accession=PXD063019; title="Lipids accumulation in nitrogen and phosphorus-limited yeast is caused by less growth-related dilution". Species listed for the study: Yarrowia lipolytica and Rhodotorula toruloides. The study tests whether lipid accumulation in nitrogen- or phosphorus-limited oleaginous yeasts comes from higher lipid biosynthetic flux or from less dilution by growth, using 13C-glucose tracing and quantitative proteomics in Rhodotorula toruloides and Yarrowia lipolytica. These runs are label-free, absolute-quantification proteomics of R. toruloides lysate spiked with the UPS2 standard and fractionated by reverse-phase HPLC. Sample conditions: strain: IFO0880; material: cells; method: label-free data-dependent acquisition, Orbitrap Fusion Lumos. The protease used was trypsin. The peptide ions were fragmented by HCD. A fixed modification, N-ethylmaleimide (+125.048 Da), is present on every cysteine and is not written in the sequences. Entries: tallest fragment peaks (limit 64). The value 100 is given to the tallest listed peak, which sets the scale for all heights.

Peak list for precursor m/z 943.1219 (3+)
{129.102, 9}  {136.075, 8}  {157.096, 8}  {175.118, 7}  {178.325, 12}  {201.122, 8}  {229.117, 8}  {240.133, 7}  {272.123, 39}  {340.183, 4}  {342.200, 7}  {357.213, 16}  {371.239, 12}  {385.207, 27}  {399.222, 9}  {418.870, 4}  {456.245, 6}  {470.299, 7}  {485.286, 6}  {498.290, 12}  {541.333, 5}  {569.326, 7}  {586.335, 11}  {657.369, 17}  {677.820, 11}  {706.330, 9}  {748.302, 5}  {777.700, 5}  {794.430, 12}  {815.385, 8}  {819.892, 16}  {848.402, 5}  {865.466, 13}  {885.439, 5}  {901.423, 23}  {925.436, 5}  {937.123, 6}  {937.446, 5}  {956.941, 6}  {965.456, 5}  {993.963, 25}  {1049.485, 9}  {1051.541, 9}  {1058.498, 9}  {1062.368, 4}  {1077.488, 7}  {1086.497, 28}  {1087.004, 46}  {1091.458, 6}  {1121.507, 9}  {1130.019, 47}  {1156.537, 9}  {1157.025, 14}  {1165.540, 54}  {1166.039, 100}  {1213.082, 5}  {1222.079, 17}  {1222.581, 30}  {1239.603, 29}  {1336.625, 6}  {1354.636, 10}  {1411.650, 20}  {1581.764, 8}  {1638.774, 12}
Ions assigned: a2 at 129.102, immonium Y at 136.075, b2 at 157.096, y1 at 175.118, int. DL-CO at 201.122, int. DL at 229.117, b3 at 272.123, int. DLL at 342.200, a4 at 357.213, y3 at 371.239, b4 at 385.207, a5 at 470.299, y4 at 485.286, b5 at 498.290, a6 at 541.333, b6 at 569.326, y5 at 586.335, y6 at 657.369, y12++ at 677.820, y13++ at 706.330, y7 at 794.430, y16++ at 819.892, y8 at 865.466, y17++ at 901.423, precursor-H2O+++ at 937.123, precursor-NH3+++ at 937.446, y18-NH3++ at 956.941, y18++ at 965.456, y19++ at 993.963, y20-NH3++ at 1049.485, y9 at 1051.541, b22-NH3++ at 1077.488, y21++ at 1086.497, y21++ isotope at 1087.004, b23++ at 1121.507, y22++ at 1130.019, y23-H2O++ at 1156.537, y23-NH3++ at 1157.025, y23++ at 1165.540, y23++ isotope at 1166.039, y24-H2O++ at 1213.082, y24++ at 1222.079, y11-NH3 at 1222.581, y11 at 1239.603, y12-H2O at 1336.625, y12 at 1354.636, y13 at 1411.650, y15 at 1581.764, y16 at 1638.774
Suggested sequence: GVDLLASGQGQYGGLGN(+0.98)GMWAHATNPVR (prob. 99%)
Monoisotopic mass: 2826.3508 Da
Explained intensity: 90%
Cleavages seen: 22 of 27
Measured neutral mass: 2826.344 Da